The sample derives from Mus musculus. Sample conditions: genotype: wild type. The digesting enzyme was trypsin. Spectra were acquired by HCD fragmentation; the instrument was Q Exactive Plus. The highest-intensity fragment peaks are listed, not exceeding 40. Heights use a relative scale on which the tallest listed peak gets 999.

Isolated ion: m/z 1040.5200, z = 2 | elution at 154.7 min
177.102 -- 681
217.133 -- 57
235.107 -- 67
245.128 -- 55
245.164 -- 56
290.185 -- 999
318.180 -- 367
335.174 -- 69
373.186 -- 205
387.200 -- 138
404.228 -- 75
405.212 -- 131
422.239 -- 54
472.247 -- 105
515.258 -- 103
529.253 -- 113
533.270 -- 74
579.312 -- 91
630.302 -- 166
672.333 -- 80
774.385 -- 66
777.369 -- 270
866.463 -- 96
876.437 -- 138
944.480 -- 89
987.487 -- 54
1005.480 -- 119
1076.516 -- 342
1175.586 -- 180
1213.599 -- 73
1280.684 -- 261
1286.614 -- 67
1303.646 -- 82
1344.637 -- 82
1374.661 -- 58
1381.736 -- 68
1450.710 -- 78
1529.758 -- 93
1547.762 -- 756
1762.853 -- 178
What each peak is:
y3	335.174
y5	529.253
y6	630.302
y7	777.369
y8	876.437
y9	1005.480
y10	1076.516
y11	1175.586
y14	1547.762
y14++	774.385
y16	1762.853
b2	318.180
b3	405.212
b4	533.270
y12-NH3	1286.614
y14-H2O	1529.758
b3-H2O	387.200
b4-H2O	515.258
b8-NH3	987.487
a1	177.102
a2	290.185
internal PF-CO	217.133
internal PF	245.128
internal QPF	373.186
internal PFQVAE	672.333
Candidates:
1. (+57.02)-FLSQPFQVAEVFTGHMGK - 0.65
2. another sequence or form - 0.35
Neutral mass: 2079.025 Da